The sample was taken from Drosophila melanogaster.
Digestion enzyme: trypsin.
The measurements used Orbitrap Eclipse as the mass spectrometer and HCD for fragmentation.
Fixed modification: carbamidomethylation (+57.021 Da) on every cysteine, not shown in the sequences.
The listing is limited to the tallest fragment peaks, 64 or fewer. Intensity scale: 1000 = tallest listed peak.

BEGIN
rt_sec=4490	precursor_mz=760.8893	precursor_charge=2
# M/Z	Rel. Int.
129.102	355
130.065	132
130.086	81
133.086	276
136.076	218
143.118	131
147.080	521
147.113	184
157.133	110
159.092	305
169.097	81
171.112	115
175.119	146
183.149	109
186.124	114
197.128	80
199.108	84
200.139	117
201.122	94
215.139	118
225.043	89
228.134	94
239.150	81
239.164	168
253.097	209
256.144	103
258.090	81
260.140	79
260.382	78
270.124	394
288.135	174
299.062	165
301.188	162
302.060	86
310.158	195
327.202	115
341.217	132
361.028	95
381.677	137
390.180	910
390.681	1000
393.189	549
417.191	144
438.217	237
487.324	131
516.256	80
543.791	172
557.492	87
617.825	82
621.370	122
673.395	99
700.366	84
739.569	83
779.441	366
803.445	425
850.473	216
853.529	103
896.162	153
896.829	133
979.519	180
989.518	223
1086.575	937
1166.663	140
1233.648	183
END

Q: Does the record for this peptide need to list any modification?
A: None to report.

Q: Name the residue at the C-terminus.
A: Lysine (K).

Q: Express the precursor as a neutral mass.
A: Subtract 1.00728 from the m/z and multiply the result by 2: 1519.764 Da.

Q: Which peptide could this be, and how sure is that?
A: WTFPWGCVGGLLK (99%)

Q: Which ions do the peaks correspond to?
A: 147.113 -> y1 +K, 487.324 -> y5, 803.445 -> y8 +GCV, 989.518 -> y9 +W, 1086.575 -> y10 +P, 543.791 -> y10^2, 1233.648 -> y11 +F, 288.135 -> b2 +WT, 129.102 -> y1-18, 130.086 -> y1-17, 270.124 -> b2-18, 417.191 -> b3-18, 260.140 -> a2, 228.134 -> int(GGL), 327.202 -> int(VGGL), 341.217 -> int(GGLL), 159.092 -> immonium W

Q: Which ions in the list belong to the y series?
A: y1, y5, y8, y9, y10 and y11.

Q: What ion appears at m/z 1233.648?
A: m/z: 1233.648 | Ion: y11 | Description: the last 11 residues (FPWGCVGGLLK), charge 1+

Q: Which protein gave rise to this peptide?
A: RE29926p (CG9265, Q8SYX3), residues 322 to 334; the same sequence is also encoded elsewhere (other genes: 1).

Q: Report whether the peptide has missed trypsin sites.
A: It has none.